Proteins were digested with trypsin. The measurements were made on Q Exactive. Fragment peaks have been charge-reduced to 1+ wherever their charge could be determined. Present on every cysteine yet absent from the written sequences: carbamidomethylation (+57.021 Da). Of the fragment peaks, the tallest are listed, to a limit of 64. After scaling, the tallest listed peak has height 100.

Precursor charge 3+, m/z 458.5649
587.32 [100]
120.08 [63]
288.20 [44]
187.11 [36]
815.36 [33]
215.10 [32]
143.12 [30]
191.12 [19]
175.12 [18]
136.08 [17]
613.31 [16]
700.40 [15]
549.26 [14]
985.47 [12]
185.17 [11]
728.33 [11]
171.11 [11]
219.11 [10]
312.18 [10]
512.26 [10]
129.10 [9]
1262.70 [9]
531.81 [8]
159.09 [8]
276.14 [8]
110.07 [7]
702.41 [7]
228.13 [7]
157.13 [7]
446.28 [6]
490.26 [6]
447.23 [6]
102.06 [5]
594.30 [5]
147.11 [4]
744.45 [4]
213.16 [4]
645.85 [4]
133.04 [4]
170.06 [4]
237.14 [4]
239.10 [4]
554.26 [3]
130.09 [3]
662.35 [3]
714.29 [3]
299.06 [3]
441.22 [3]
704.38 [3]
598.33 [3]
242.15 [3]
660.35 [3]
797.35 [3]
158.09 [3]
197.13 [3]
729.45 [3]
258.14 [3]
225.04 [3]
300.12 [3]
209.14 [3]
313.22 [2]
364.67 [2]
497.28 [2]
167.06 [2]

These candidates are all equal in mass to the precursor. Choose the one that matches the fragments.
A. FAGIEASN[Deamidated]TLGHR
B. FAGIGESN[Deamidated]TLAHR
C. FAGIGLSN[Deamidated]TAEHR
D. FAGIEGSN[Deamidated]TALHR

C

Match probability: 0.99
Labelled peaks: 175.12 y1 +R; 312.18 y2 +H; 441.22 y3 +E; 512.26 y4 +A; 613.31 y5 +T; 728.33 y6 +N[Deamidated]; 364.67 y6²⁺; 815.36 y7 +S; 985.47 y9 +GL; 219.11 b2 +FA; 276.14 b3 +G; 158.09 y1-NH3; 797.35 y7-H2O; 191.12 a2; 228.13 int(GIG); 242.15 int(AGI); 102.06 imm(E); 110.07 imm(H); 120.08 imm(F)